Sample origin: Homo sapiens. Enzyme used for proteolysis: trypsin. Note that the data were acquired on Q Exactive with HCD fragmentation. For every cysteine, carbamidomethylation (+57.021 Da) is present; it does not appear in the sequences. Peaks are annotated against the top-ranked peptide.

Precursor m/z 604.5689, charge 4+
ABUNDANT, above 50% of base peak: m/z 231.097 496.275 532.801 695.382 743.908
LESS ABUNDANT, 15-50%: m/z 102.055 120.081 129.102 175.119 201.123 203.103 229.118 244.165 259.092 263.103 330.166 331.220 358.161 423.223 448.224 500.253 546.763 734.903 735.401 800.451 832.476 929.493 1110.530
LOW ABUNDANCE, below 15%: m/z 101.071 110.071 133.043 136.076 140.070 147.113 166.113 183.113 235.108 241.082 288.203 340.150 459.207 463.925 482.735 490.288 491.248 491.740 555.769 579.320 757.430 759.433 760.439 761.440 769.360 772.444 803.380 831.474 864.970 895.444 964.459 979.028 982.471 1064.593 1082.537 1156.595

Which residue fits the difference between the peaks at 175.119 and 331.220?
Difference 156.101, in line with arginine (R) (residue mass 156.101).

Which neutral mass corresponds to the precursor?
2414.246 Da, obtained as 4 × (m/z − 1.00728).

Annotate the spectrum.
175.119 y1 +R, 331.220 y2 +R, 166.113 y2(2+), 757.430 y6, 1064.593 y9 +HGI, 532.801 y9(2+), 695.382 y12(2+) +PID, 463.925 y12(3+), 743.908 y13(2+) +P, 496.275 y13(3+), 800.451 y14(2+) +L, 864.970 y15(2+) +E, 929.493 y16(2+) +E, 979.028 y17(2+) +V, 231.097 b2 +TE, 330.166 b3 +V, 459.207 b4 +E, 734.903 y13-H2O(2+), 735.401 y13-NH3(2+), 203.103 a2, 201.123 EV-CO internal, 229.118 EV internal, 241.082 EE-H2O internal, 259.092 EE internal, 340.150 EVE-H2O internal, 358.161 EVE internal, 423.223 PPID internal, 102.055 imm E, 110.071 imm H

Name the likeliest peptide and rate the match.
{"TEVEVEELPPIDHGIPITDRR": 0.99}